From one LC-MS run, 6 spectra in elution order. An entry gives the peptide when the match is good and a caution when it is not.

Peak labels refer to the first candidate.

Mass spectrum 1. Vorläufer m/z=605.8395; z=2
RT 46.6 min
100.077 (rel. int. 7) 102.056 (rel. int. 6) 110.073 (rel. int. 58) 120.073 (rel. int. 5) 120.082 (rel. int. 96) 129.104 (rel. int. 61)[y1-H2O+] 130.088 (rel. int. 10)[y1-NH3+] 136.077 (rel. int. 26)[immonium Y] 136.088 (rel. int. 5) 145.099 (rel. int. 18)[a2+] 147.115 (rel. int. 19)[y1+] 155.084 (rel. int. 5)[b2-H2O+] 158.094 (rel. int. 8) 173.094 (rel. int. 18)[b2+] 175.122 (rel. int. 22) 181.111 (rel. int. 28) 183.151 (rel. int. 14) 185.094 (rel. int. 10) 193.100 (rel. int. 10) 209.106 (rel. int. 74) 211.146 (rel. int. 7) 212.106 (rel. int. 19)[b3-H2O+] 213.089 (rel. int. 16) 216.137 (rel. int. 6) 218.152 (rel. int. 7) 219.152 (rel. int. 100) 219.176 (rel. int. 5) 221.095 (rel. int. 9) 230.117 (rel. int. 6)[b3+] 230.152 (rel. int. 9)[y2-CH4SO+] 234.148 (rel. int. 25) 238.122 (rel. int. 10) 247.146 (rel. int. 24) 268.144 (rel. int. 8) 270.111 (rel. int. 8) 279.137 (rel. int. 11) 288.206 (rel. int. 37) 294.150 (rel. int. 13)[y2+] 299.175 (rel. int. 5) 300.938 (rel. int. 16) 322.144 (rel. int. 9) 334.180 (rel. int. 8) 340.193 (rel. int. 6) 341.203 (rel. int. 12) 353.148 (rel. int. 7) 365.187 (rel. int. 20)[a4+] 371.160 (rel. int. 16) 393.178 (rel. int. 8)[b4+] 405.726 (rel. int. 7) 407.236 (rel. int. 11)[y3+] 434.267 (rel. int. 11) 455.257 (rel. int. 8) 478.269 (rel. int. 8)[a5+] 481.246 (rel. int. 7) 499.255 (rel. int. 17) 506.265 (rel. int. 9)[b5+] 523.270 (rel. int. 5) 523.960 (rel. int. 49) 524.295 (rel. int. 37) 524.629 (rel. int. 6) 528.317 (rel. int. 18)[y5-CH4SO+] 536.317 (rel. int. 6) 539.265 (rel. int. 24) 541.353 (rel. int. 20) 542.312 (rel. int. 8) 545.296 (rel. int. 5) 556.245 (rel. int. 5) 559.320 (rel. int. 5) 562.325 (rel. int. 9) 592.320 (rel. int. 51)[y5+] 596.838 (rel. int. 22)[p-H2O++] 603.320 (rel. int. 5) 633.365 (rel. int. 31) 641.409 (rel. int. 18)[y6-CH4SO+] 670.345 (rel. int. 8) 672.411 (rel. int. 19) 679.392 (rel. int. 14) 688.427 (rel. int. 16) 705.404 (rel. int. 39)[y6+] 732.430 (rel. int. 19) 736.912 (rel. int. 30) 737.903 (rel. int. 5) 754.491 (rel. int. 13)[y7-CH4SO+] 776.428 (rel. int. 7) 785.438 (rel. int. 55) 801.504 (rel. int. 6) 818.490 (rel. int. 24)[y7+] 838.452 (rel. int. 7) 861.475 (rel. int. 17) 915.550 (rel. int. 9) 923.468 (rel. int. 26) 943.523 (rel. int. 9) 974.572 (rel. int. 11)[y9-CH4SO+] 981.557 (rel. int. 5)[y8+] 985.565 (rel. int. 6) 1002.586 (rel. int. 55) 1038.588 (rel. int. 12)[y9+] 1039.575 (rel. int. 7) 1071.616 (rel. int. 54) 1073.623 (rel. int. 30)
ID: ATGYLIGQLM[Oxidation]K - strong, 90%
PTMs: oxidation on M10 | Calculated mass: 1209.6427 Da | Explained intensity: 26%

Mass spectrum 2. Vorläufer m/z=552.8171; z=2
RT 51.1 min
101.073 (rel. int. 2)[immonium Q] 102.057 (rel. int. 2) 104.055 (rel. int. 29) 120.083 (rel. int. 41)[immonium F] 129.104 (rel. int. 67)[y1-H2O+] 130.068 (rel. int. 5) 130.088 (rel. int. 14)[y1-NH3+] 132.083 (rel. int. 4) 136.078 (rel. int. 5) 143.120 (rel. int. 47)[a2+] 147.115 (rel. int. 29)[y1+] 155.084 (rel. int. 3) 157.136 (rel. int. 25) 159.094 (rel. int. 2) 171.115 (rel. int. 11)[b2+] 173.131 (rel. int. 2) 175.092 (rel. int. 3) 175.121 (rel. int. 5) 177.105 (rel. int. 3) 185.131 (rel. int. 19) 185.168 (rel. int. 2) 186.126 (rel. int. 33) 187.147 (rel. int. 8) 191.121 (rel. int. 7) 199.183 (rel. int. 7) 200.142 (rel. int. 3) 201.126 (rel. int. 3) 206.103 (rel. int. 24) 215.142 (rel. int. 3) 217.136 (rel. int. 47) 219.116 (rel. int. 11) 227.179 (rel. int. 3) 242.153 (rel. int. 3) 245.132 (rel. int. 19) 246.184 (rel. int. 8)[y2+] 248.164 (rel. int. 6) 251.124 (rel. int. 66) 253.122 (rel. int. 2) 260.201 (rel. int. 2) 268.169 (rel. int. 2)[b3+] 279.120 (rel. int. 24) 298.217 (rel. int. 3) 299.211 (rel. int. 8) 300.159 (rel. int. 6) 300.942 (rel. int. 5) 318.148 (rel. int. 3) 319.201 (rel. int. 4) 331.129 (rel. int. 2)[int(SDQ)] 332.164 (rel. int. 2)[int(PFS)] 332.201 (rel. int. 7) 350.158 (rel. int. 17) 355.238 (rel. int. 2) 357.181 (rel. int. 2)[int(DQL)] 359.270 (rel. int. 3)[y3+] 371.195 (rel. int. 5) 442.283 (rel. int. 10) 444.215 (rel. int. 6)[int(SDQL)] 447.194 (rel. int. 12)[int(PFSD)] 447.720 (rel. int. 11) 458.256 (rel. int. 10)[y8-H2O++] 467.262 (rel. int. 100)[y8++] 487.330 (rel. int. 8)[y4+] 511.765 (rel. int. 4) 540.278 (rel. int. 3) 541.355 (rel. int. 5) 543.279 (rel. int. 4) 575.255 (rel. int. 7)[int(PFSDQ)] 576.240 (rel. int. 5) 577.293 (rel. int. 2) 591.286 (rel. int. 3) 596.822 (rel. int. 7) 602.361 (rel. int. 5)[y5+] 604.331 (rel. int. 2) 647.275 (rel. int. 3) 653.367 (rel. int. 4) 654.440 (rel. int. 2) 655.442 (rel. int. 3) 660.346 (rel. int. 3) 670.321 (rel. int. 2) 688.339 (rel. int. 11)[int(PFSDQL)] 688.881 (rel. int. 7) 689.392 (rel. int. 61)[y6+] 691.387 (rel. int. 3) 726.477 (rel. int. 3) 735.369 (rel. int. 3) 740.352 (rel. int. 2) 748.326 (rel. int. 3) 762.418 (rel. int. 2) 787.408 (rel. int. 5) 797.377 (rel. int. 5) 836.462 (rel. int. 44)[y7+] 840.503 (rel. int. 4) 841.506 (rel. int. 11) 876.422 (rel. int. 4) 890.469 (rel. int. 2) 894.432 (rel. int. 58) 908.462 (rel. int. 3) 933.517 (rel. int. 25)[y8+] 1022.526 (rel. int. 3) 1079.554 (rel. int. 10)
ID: GLPFSDQLVK with an M+1 precursor - very strong, 99%
PTMs: none | Calculated mass: 1102.6023 Da | Explained intensity: 45% | Organism: Leuconostoc gelidum

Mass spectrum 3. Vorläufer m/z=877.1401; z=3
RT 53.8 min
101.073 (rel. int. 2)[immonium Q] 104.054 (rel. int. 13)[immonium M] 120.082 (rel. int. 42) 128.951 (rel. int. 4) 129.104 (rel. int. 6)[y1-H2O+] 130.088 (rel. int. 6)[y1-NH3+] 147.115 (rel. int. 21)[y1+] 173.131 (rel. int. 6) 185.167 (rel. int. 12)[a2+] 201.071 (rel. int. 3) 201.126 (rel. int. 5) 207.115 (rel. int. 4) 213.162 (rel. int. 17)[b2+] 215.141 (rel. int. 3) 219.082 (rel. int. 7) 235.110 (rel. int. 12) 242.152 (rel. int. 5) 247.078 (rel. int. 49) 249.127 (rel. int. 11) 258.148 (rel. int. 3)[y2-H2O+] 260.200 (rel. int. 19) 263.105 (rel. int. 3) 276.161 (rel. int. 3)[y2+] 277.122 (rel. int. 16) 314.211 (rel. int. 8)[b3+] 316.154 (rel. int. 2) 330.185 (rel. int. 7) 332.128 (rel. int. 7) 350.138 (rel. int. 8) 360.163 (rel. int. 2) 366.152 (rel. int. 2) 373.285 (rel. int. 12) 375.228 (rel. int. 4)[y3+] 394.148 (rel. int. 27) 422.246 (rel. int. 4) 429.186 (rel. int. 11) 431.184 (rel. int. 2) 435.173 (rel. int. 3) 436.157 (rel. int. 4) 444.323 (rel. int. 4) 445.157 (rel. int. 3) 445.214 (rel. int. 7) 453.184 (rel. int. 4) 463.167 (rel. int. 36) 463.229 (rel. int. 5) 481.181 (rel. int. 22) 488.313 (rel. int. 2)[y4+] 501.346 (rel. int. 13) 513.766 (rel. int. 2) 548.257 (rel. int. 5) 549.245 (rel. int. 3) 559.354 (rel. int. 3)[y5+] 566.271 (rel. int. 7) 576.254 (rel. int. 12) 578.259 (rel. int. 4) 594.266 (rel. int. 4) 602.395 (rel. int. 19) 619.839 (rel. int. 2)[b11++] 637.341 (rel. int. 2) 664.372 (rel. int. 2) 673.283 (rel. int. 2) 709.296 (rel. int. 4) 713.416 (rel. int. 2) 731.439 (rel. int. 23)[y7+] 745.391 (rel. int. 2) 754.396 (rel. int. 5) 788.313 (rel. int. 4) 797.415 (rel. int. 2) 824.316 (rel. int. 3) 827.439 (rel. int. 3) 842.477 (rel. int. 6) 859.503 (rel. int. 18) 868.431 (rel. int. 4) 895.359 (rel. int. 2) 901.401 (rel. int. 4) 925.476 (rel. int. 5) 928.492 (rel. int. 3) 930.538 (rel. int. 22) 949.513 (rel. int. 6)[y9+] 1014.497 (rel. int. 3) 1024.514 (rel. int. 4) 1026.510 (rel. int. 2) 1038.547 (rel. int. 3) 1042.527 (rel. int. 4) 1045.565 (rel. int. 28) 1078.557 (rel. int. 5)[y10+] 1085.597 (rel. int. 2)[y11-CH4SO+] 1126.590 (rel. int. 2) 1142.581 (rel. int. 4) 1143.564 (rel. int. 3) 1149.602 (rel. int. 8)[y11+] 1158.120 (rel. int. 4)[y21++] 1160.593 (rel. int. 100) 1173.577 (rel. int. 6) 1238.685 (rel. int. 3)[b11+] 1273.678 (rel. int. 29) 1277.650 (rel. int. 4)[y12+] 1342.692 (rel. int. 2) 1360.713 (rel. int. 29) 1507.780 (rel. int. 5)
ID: VLTPEEKAELQIQAEAM[Oxidation]TAALVEK with an M+1 precursor - strong, 95%
PTMs: oxidation on M17 | Calculated mass: 2627.3728 Da | Explained intensity: 17% | Organism: Leuconostoc gelidum

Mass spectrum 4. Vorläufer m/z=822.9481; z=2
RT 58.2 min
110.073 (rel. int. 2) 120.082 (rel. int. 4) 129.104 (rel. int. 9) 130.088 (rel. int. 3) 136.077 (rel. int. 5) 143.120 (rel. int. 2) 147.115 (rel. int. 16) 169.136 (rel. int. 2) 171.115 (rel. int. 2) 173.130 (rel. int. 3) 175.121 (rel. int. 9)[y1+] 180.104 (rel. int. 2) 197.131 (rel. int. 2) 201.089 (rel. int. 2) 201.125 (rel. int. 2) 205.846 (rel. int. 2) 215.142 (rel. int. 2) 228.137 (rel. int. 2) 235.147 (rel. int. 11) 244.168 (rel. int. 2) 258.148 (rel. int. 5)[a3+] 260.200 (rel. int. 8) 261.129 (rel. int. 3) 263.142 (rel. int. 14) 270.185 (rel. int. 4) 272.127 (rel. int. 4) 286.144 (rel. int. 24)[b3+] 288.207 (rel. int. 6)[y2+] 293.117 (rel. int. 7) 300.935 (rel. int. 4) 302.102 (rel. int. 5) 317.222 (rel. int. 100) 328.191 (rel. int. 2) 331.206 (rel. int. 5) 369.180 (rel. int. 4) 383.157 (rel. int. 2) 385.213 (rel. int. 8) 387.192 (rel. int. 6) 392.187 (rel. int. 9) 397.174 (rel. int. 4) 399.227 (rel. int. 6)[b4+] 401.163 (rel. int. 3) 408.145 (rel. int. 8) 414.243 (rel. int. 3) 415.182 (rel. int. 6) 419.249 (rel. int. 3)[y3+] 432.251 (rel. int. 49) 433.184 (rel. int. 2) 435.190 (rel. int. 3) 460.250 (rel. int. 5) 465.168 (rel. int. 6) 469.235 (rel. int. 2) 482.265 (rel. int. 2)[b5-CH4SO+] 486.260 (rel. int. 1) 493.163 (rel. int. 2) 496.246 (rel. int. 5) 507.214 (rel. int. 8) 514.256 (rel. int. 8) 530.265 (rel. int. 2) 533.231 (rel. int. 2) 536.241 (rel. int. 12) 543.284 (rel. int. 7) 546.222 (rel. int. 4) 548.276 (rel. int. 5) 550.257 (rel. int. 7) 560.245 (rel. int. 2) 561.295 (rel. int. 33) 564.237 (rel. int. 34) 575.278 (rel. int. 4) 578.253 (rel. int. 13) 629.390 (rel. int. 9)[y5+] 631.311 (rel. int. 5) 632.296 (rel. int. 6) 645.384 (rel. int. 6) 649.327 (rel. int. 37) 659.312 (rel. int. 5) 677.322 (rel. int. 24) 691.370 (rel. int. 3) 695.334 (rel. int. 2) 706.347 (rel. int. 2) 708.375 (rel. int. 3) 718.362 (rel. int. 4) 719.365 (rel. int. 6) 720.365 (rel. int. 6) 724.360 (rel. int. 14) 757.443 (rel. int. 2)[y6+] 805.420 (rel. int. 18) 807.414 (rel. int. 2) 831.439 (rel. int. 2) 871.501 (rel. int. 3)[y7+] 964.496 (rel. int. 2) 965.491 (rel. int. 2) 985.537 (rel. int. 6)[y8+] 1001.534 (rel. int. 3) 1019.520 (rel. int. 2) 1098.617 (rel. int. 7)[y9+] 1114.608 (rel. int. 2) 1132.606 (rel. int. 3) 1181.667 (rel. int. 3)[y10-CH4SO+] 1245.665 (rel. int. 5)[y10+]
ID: DGLLM[Oxidation]LNNQPLMIR with an M+1 precursor - weak, 60%

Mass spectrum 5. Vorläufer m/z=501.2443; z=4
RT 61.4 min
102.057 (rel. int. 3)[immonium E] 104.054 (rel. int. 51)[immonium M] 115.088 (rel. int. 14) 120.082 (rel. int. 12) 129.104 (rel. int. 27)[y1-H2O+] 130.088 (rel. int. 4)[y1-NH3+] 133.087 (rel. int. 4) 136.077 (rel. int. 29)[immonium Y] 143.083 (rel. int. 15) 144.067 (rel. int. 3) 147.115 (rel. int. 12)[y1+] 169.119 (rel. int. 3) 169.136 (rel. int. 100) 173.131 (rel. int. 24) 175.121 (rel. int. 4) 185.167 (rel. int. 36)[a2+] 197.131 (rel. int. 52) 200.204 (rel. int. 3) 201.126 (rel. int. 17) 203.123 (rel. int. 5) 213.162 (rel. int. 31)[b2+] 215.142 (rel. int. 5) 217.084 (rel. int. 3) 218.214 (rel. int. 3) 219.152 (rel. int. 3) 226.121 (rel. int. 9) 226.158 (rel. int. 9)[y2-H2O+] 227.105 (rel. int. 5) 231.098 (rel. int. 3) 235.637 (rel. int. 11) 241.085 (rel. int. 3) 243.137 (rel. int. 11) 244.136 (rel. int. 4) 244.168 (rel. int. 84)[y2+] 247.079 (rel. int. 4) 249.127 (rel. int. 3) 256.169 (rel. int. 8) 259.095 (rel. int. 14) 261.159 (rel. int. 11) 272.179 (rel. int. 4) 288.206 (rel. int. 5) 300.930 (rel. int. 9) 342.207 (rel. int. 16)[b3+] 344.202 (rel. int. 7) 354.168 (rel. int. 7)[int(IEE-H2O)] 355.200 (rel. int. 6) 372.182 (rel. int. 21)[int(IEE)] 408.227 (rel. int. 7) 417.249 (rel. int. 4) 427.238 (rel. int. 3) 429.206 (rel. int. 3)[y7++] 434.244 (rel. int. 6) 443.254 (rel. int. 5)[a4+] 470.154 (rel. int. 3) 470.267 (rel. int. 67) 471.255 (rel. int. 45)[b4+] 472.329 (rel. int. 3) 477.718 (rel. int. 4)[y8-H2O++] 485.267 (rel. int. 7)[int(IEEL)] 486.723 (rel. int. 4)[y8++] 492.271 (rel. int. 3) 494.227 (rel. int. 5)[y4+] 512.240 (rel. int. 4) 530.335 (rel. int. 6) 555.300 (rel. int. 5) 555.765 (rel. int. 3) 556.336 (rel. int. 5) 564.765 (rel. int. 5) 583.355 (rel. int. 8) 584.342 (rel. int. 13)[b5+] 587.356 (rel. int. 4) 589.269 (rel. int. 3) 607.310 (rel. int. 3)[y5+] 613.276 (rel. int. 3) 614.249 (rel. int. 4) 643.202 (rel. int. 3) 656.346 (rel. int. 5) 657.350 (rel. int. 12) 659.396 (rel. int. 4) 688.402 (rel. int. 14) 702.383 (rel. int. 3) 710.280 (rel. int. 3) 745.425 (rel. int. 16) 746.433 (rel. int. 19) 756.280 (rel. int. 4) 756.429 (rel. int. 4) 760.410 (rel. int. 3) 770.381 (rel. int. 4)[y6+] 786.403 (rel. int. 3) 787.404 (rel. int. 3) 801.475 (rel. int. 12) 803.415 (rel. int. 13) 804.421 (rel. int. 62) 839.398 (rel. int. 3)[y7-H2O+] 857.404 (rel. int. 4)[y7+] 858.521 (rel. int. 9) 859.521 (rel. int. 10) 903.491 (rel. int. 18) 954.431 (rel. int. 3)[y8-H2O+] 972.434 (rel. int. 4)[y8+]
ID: VIEELMDTVDSYIPEPK with an aluminium ion in place of three protons (+23.958 Da) (unlocalised) - strong, 90%

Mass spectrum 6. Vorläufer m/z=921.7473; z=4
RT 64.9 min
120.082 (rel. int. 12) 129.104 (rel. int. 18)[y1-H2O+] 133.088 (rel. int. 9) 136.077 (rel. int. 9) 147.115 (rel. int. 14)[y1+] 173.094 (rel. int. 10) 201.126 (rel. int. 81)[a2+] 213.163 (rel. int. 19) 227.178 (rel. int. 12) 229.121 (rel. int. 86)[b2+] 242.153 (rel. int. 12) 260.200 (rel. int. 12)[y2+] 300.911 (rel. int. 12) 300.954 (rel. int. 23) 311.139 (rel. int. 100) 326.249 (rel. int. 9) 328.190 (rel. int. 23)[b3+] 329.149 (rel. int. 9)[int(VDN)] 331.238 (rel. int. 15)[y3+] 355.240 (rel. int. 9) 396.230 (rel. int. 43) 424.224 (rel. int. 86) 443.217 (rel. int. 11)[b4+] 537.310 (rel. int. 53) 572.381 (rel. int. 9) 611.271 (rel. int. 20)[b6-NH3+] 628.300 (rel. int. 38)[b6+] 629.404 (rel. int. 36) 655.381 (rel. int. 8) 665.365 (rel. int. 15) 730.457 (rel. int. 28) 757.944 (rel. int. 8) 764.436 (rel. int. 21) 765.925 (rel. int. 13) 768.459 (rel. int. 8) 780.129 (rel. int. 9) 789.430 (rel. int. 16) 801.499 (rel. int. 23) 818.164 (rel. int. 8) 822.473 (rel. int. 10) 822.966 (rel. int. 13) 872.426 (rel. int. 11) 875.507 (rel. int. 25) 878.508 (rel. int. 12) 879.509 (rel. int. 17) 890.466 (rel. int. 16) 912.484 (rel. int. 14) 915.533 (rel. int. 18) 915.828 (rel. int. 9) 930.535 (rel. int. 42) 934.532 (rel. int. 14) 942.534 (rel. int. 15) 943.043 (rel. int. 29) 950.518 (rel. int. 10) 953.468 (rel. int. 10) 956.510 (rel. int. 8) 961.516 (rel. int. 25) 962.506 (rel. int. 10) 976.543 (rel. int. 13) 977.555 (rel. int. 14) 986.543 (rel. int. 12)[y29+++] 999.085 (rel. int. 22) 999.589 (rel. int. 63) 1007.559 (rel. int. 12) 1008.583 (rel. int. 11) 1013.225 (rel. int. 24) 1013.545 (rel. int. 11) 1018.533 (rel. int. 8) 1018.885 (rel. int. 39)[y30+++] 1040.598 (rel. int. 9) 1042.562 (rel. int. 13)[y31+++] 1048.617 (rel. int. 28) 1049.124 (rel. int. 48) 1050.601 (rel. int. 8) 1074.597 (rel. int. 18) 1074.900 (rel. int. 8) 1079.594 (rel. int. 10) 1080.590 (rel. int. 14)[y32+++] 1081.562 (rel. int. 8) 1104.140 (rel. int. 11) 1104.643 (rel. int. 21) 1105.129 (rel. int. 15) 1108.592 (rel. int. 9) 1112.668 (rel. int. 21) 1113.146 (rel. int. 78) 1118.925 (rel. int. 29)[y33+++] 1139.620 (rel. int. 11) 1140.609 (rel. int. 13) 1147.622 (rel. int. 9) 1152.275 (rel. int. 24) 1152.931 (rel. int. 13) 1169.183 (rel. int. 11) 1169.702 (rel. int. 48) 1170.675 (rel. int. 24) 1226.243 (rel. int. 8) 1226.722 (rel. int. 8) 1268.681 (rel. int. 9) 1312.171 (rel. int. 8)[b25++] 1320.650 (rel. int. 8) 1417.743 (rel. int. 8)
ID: DLVDNAPSIVKEGLDEAAANELKETLEATGASVALK with an M+2 precursor - strong, 90%
PTMs: none | Calculated mass: 3680.8996 Da | Explained intensity: 22% | Organism: Leuconostoc gasicomitatum

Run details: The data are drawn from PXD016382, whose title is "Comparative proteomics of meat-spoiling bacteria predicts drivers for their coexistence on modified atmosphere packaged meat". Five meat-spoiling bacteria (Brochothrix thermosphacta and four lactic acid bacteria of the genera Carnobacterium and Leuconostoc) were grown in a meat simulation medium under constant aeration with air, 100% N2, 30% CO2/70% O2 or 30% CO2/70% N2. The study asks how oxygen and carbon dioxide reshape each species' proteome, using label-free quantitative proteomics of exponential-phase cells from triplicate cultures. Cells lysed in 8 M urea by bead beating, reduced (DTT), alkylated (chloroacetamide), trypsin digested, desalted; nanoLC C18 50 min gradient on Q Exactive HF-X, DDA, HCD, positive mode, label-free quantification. Conditions of this sample: material: bacterial cells; medium: meat simulation medium; time: exponential growth phase. Digestion protease: trypsin. Mass spectrometer Q Exactive HF-X, fragmentation HCD.